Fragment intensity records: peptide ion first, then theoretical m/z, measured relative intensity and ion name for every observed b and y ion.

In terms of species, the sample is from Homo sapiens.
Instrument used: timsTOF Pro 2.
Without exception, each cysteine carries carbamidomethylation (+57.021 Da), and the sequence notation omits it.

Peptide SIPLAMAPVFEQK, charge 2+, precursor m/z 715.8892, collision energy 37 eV
818.441 [100] "y7"
551.282 [49] "y4"
1020.518 [48] "y9"
404.214 [47] "y3"
275.171 [44] "y2"
747.404 [36] "y6"
1230.655 [29] "y11"
949.481 [27] "y8"
613.338 [25] "b6"
482.297 [19] "b5"
1133.602 [12] "y10"

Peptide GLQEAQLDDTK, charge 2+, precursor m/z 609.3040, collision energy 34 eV
719.357 [100] "y6"
790.394 [79] "y7"
478.214 [69] "y4"
591.298 [65] "y5"
1047.495 [63] "y9"
855.421 [28] "b8"

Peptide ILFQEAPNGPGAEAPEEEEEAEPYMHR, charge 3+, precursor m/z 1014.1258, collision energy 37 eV
581.253 [100] "y9++"
1032.457 [90] "y8"
1205.516 [87] "y22++"
502.302 [83] "b4"
702.382 [75] "b6"
1161.499 [72] "y9"
823.344 [71] "y13++"
987.413 [69] "y17++"
1169.998 [69] "y21++"
903.414 [67] "y7"
1035.939 [66] "y18++"
1270.037 [56] "y23++"
703.334 [55] "y5"
631.345 [49] "b5"
1407.601 [46] "y25++"
858.862 [43] "y14++"
1395.690 [38] "b14"
913.478 [32] "b8"
970.499 [10] "b9"

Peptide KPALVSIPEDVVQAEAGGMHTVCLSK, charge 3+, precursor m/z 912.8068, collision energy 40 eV
1164.072 [100] "y22++"
744.850 [93] "y14++"
1114.538 [88] "y21++"
1089.518 [82] "y10"
580.781 [74] "y11++"
410.276 [65] "b4"
507.260 [58] "y4"
1149.651 [58] "b11"
509.345 [54] "b5"
1014.480 [52] "y19++"
844.435 [49] "y7"
596.377 [47] "b6"
1066.046 [47] "b21++"
788.933 [46] "b15++"
1220.614 [45] "y23++"
1050.583 [44] "b10"
901.432 [43] "y17++"
680.821 [42] "y13++"
709.461 [38] "b7"
606.328 [36] "y5"
347.229 [36] "y3"
575.329 [36] "b11++"
468.282 [35] "b9++"
724.411 [35] "b14++"
1376.778 [34] "b13"
707.376 [34] "y6"
1248.720 [34] "b12"
1115.580 [32] "b22++"
1071.022 [30] "y20++"
1032.496 [26] "y9"
1160.555 [26] "y11"
1289.598 [23] "y12"
297.192 [16] "b3"
1015.522 [15] "b20++"
422.721 [14] "y7++"
1256.133 [7] "y24++"

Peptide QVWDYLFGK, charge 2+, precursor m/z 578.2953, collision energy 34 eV
351.203 [100] "y3"
928.456 [81] "y7"
692.304 [75] "b5"
627.350 [67] "y5"
742.377 [62] "y6"
464.287 [51] "y4"
1027.525 [31] "y8"

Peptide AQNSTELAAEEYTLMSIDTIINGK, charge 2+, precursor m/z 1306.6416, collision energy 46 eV
645.393 [100] "y6"
318.177 [85] "y3"
1015.469 [71] "b10"
431.261 [66] "y4"
1307.575 [65] "b12"
631.268 [56] "b6"
960.536 [49] "y9"
815.389 [44] "b8"
1091.577 [44] "y10"
1144.512 [44] "b11"
760.420 [41] "y7"
544.345 [40] "y5"
1468.772 [34] "y13"
1204.661 [24] "y11"

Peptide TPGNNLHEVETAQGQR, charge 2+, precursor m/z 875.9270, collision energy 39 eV
789.385 [100] "y7"
360.199 [83] "y3"
559.295 [73] "y5"
863.401 [70] "b8"
597.299 [65] "b6"
1091.512 [61] "b10"
484.215 [56] "b5"
1154.555 [48] "y10"
660.342 [42] "y6"
1017.496 [35] "y9"
888.453 [15] "y8"
1267.639 [15] "y11"
734.358 [14] "b7"

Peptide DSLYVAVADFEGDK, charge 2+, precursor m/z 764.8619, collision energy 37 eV
819.425 [100] "b8"
479.214 [77] "b4"
319.161 [73] "y3"
595.272 [58] "y5"
316.150 [50] "b3"
880.405 [46] "y8"
710.299 [42] "y6"
649.319 [38] "b6"
1213.573 [34] "y11"
781.336 [30] "y7"
578.282 [26] "b5"
1050.510 [22] "y10"
951.442 [20] "y9"

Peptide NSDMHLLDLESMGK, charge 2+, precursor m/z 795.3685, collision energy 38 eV
1168.530 [100] "b10"
811.377 [92] "b7"
892.444 [86] "y8"
698.293 [84] "b6"
335.175 [82] "y3"
664.333 [72] "y6"
422.207 [63] "y4"
1273.628 [63] "y11"
926.404 [59] "b8"
1443.624 [47] "b13"
1142.587 [43] "y10"
1005.529 [36] "y9"
779.360 [29] "y7"
1255.562 [29] "b11"
551.249 [28] "y5"
585.209 [13] "b5"

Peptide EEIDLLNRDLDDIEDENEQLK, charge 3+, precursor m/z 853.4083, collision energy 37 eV
1094.024 [100] "y18++"
979.969 [71] "y16++"
259.092 [68] "b2"
549.775 [67] "b9++"
559.272 [66] "y9++"
842.407 [63] "b14++"
923.427 [63] "y15++"
721.344 [63] "b12++"
777.886 [61] "b13++"
487.203 [60] "b4"
600.288 [53] "b5"
875.411 [52] "y7"
1206.556 [50] "b20++"
1117.537 [49] "y9"
1215.088 [48] "y20++"
1460.675 [47] "y12"
372.177 [42] "b3"
1098.543 [42] "b9"
866.405 [42] "y14++"
1347.591 [42] "y11"
631.341 [41] "y5"
606.317 [39] "b10++"
1036.511 [38] "y17++"
1004.453 [29] "y8"
1021.463 [28] "b17++"
388.255 [25] "y3"
713.372 [23] "b6"
760.384 [20] "y6"
517.298 [19] "y4"
1150.566 [16] "y19++"
1232.564 [6] "y10"